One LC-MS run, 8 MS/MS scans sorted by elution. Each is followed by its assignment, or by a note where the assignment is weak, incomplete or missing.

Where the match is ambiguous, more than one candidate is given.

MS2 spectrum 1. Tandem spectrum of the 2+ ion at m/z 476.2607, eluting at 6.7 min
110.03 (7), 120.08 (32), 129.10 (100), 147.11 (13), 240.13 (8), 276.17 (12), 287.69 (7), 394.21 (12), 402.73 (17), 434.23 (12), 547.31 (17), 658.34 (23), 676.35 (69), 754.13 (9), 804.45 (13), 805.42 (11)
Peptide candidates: {"FKELGTEK": 0.99}
Identified fragments:
ion	m/z
y1	147.11
y4	434.23
y5	547.31
y7	804.45
y7²⁺	402.73
b2	276.17
b7	805.42
y1-H2O	129.10
y6-H2O	658.34
y7-NH3²⁺	394.21
immonium F	120.08

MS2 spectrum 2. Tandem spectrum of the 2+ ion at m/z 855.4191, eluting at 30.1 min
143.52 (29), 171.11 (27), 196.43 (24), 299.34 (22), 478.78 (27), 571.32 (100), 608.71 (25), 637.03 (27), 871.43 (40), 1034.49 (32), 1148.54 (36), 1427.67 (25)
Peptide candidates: {"AVLFMNYANDPAVER": 0.90}
Identified fragments:
ion	m/z
y5	571.32
y8	871.43
y9	1034.49
y10	1148.54
b2	171.11

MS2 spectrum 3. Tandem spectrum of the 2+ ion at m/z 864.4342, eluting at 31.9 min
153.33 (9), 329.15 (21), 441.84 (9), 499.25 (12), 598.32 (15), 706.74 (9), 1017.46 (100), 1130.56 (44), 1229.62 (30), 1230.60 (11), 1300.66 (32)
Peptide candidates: {"GGVDVAVIPDEMVAAER": 0.90}
Identified fragments:
ion	m/z
y9	1017.46
y10	1130.56
y11	1229.62
y12	1300.66
b4	329.15
b6	499.25
b7	598.32

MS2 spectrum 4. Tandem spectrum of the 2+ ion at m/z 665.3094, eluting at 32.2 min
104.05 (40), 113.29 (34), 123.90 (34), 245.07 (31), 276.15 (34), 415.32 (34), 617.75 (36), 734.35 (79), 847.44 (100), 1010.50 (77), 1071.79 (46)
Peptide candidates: {"MSTYIEDIMAR": 0.90}
Identified fragments:
ion	m/z
y6	734.35
y7	847.44
y8	1010.50
immonium M	104.05

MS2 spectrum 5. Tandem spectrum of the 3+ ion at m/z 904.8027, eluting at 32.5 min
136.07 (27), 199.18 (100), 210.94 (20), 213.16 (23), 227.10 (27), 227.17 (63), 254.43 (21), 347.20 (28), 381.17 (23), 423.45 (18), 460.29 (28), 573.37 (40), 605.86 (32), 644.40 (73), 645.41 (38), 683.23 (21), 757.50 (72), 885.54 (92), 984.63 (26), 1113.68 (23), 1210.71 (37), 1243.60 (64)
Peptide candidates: {"IIAEYQTHEGDTGSPEVQIAILTAR": 0.90}
Identified fragments:
ion	m/z
y3	347.20
y4	460.29
y5	573.37
y6	644.40
y7	757.50
y8	885.54
y9	984.63
y10	1113.68
y11	1210.71
y11²⁺	605.86
y23²⁺	1243.60
b2	227.17
a2	199.18
int PE	227.10
immonium Y	136.07

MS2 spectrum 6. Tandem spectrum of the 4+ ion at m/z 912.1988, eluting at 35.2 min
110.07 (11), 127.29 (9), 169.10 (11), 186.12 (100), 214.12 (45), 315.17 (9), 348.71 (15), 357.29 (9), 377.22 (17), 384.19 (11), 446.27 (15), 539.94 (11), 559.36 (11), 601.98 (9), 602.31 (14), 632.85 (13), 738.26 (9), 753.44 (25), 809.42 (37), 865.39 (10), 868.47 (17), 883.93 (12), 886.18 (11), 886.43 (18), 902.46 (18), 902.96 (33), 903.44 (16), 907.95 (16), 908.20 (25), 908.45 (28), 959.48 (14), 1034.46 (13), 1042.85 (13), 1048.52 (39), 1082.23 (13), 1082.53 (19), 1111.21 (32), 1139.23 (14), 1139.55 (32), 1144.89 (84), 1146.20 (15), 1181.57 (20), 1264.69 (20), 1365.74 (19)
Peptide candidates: {"NVTSTPGIRDDMENAGAIWHDTPSIVDGHIISAR": 0.90}
Identified fragments:
ion	m/z
y4	446.27
y5	559.36
y6²⁺	348.71
y7	753.44
y7²⁺	377.22
y8	868.47
y12	1264.69
y12²⁺	632.85
y13	1365.74
y15²⁺	809.42
y15³⁺	539.94
y16²⁺	902.46
y16³⁺	601.98
y26³⁺	959.48
y29³⁺	1048.52
y31³⁺	1111.21
y32³⁺	1144.89
b2	214.12
b3	315.17
b17²⁺	865.39
b4-H2O	384.19
b11-NH3	1139.55
a2	186.12
precursor-NH3⁴⁺	907.95
immonium H	110.07
y16³⁺ isotope	602.31
y16²⁺ isotope	902.96
precursor-NH3⁴⁺ isotope	908.20
precursor-NH3⁴⁺ 2nd isotope	908.45

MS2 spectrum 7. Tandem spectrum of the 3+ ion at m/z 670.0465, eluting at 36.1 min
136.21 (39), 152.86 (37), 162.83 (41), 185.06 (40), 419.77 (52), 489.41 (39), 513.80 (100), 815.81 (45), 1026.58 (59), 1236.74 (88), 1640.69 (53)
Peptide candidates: {"DGVQLMKPIPDLDGLLKR": 0.60}
Identified fragments:
ion	m/z
y9	1026.58
y9²⁺	513.80
y11	1236.74

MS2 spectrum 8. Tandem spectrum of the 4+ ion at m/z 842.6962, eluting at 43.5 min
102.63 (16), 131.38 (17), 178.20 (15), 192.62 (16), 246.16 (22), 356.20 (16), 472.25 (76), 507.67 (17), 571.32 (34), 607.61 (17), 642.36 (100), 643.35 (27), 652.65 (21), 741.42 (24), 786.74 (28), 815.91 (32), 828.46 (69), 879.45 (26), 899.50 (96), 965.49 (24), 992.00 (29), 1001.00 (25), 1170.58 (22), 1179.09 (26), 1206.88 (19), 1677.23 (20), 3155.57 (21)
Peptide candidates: {"ANPHILDKVTVDYYGAATAINQLASVAVPEAR": 0.90}
Identified fragments:
ion	m/z
y2	246.16
y4	472.25
y5	571.32
y6	642.36
y7	741.42
y8	828.46
y9	899.50
b16²⁺	879.45
b18²⁺	965.49
b19²⁺	1001.00
b12-H2O²⁺	643.35
b19-H2O²⁺	992.00

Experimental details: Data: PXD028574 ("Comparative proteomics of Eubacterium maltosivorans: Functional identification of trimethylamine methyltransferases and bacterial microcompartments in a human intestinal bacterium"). organism=Eubacterium maltosivorans. Recorded for this sample: material: cells; medium: basal medium with 2.5 g/L peptone and 2.5 g/L yeast extract; treatment: betaine; dose: 20 mM; time: late exponential phase. For digestion, trypsin was used. Instrument used: Orbitrap Exploris 480. Fragmentation used: HCD.